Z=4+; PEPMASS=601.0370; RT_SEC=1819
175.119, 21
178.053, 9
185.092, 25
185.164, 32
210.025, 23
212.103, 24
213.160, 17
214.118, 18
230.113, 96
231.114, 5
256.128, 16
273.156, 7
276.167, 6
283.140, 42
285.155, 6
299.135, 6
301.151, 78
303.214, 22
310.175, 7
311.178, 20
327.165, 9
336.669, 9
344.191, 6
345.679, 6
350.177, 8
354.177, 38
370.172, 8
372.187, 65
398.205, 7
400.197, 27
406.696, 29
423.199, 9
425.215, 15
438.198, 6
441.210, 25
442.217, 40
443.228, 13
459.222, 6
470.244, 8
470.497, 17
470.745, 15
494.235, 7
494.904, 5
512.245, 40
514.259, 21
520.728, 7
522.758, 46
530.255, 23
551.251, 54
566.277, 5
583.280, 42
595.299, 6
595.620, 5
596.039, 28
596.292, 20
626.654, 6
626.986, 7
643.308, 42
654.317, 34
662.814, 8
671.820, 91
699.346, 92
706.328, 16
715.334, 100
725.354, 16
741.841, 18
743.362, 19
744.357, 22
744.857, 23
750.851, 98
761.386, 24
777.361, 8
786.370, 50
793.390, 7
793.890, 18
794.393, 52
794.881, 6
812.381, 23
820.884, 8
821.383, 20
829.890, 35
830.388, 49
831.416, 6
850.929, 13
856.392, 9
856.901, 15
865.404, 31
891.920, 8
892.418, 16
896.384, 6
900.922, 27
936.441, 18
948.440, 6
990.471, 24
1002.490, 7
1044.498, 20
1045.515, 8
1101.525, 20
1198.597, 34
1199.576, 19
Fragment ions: 175.119: y1, 303.214: y2, 761.386: y8, 1044.498: y11, 522.758: y11(2+), 1101.525: y12, 400.197: y13(3+), 643.308: y14(2+), 671.820: y15(2+), 715.334: y16(2+), 750.851: y17(2+), 786.370: y18(2+), 829.890: y19(2+), 865.404: y20(2+), 900.922: y21(2+), 936.441: y22(2+), 230.113: b3, 301.151: b4, 372.187: b5, 459.222: b6, 530.255: b7, 743.362: b10, 830.388: b11, 744.357: y8-NH3, 662.814: y15-H2O(2+), 706.328: y16-H2O(2+), 741.841: y17-H2O(2+), 777.361: y18-H2O(2+), 820.884: y19-H2O(2+), 821.383: y19-NH3(2+), 856.392: y20-H2O(2+), 856.901: y20-NH3(2+), 891.920: y21-H2O(2+), 892.418: y21-NH3(2+), 212.103: b3-H2O, 283.140: b4-H2O, 354.177: b5-H2O, 441.210: b6-H2O, 512.245: b7-H2O, 583.280: b8-H2O, 654.317: b9-H2O, 725.354: b10-H2O, 812.381: b11-H2O, 273.156: a4, 344.191: a5, 185.092: internal SP, 214.118: internal AAA, 285.155: internal AAAA, 299.135: internal GSPG, 438.198: internal PGPGE
Suggested sequence: SAAAASAAAASAASGSPGPGEGSAGGEKR
Confidence: 99%
Monoisotopic mass: 2400.1266 Da
Error: -3.2 ppm
Bonds covered: 19 of 28
Observed mass: 2400.119 Da
Cleavage: one end was not made by the enzyme

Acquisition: The sample material stems from Homo sapiens. enzyme=trypsin. Run on Q Exactive, fragmented with HCD.